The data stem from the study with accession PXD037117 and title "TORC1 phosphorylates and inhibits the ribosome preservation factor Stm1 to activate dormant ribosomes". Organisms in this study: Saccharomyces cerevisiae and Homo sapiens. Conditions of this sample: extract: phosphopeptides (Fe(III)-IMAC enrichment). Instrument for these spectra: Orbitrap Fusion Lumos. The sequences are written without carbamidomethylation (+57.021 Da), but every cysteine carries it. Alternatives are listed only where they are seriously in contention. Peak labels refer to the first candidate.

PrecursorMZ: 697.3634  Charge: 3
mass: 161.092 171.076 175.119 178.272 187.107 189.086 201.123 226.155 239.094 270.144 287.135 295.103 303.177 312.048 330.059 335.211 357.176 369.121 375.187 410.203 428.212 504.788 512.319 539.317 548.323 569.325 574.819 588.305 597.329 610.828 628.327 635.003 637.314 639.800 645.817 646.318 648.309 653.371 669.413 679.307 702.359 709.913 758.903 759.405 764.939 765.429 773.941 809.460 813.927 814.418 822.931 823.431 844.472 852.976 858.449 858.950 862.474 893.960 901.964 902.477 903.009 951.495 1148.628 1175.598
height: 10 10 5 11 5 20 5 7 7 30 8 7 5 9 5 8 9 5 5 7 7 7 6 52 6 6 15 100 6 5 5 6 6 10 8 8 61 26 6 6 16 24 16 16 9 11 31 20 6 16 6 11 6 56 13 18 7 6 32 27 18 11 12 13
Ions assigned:
y1 +R	175.119
y2 +Q	303.177
y5 +PIR	669.413
y5²⁺	335.211
y9	1175.598
y9²⁺	588.305
y10²⁺ +D	645.817
y11²⁺ +L	702.359
y12²⁺ +I	758.903
y13²⁺ +Q	822.931
y14²⁺ +A	858.449
y15²⁺ +S	901.964
y16²⁺ +V	951.495
b2 +ST	189.086
b4 +VS	375.187
y9-H3PO4²⁺	539.317
y11-H3PO4²⁺	653.371
y12-H3PO4²⁺	709.913
y13-H3PO4²⁺	773.941
y13-H2O²⁺	813.927
y13-NH3²⁺	814.418
y14-H3PO4²⁺	809.460
y15-H3PO4²⁺	852.976
b2-H2O	171.076
b3-H2O	270.144
b4-H2O	357.176
b5-H2O	428.212
a2	161.092
int. VS	187.107
int. TV	201.123
int. PK	226.155
int. SAQ	287.135
y10²⁺ isotope	646.318
y12²⁺ isotope	759.405
y14²⁺ isotope	858.950
y15²⁺ isotope	902.477
Assignment: STVSAQILDPKNS(+79.97)PIRQR
Est. probability: 99%
Other candidates: n/a
Theoretical neutral mass: 2089.0681 Da
Precursor mass error: +0.1 ppm
Explained intensity: 70%
Backbone bonds with an ion: 11 of 17
Precursor neutral mass: 2089.068 Da